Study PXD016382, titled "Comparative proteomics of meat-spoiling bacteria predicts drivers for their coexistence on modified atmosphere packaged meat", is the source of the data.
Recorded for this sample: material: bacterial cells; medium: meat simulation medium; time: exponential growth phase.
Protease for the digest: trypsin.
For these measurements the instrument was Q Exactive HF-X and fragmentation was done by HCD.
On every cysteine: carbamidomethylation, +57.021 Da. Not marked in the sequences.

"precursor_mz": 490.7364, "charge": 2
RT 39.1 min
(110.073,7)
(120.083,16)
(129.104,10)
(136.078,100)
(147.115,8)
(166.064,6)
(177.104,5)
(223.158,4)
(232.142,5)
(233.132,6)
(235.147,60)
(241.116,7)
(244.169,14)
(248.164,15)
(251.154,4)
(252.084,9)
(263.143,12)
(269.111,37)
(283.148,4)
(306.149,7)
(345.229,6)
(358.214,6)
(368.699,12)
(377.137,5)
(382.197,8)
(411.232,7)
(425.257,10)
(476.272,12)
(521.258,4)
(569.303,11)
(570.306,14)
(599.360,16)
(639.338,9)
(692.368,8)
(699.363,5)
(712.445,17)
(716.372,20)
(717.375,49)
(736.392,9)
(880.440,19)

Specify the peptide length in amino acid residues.
The peptide is 8 residues long.

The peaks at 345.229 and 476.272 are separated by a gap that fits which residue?
A gap of 131.043 fits methionine (M), residue mass 131.040.

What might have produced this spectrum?
EDPYMLGR [confident, 99%]

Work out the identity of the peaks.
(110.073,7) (?)
(120.083,16) (?)
(129.104,10) (?)
(136.078,100) (imm(Y))
(147.115,8) (?)
(166.064,6) (?)
(177.104,5) (?)
(223.158,4) (?)
(232.142,5) (y2)
(233.132,6) (?)
(235.147,60) (?)
(241.116,7) (?)
(244.169,14) (?)
(248.164,15) (?)
(251.154,4) (?)
(252.084,9) (?)
(263.143,12) (?)
(269.111,37) (?)
(283.148,4) (?)
(306.149,7) (?)
(345.229,6) (y3)
(358.214,6) (?)
(368.699,12) (y6++)
(377.137,5) (?)
(382.197,8) (?)
(411.232,7) (?)
(425.257,10) (?)
(476.272,12) (y4)
(521.258,4) (?)
(569.303,11) (?)
(570.306,14) (?)
(599.360,16) (?)
(639.338,9) (y5)
(692.368,8) (?)
(699.363,5) (?)
(712.445,17) (?)
(716.372,20) (?)
(717.375,49) (?)
(736.392,9) (y6)
(880.440,19) (?)

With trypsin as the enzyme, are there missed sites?
Missed sites: 0.

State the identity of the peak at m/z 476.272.
The ion y4 accounts for m/z 476.272: the last 4 residues (MLGR), charge 1+.

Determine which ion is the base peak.
That's imm(Y) at m/z 136.078, in other words the immonium ion of tyrosine.

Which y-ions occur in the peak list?
y2, y3, y4, y5 and y6.